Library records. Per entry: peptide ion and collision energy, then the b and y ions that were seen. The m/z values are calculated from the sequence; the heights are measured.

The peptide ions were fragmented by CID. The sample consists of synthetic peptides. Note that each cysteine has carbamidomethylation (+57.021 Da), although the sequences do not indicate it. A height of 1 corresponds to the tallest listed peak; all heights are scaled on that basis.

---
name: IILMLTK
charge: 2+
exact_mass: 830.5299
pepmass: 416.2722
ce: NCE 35
mass_to_charge: [147.113, 227.175, 248.160, 303.188, 340.259, 359.730, 361.245, 471.300, 492.285, 584.384, 605.369, 685.432, 718.453]
rel_int: [0.01, 0.28, 0.01, 0.01, 0.03, 0.01, 0.01, 0.01, 0.05, 0.01, 1.00, 0.01, 0.04]
annotation: ["y1", "b2", "y2", "y5(2+)", "b3", "y6(2+)", "y3", "b4", "y4", "b5", "y5", "b6", "y6"]

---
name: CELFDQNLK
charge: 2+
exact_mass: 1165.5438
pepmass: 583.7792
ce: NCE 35
mass_to_charge: [260.197, 290.081, 309.166, 374.240, 382.701, 403.165, 439.243, 502.298, 503.764, 550.233, 617.325, 665.260, 764.394, 793.319, 877.478, 907.361, 1006.520, 1020.445]
rel_int: [0.16, 0.43, 0.01, 0.09, 0.02, 0.55, 0.05, 0.36, 0.05, 0.17, 0.60, 0.24, 1.00, 0.03, 0.77, 0.06, 0.03, 0.11]
annotation: ["y2", "b2", "y5(2+)", "y3", "y6(2+)", "b3", "y7(2+)", "y4", "y8(2+)", "b4", "y5", "b5", "y6", "b6", "y7", "b7", "y8", "b8"]

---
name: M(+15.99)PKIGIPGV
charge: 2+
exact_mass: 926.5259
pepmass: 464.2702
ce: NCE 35
mass_to_charge: [175.108, 245.095, 272.152, 272.160, 328.694, 373.190, 377.220, 385.245, 390.753, 405.731, 442.266, 486.274, 543.296, 555.350, 656.380, 683.445, 753.433, 780.498, 810.454]
rel_int: [0.01, 0.01, 0.92, 0.92, 0.01, 0.01, 0.06, 0.01, 0.01, 0.07, 0.01, 0.02, 0.01, 0.01, 1.00, 0.01, 0.01, 0.01, 0.02]
annotation: ["y2", "b2", "b5(2+)", "y3", "b6(2+)", "b3", "b7(2+)", "y4", "y8(2+)", "b8(2+)", "y5", "b4", "b5", "y6", "b6", "y7", "b7", "y8", "b8"]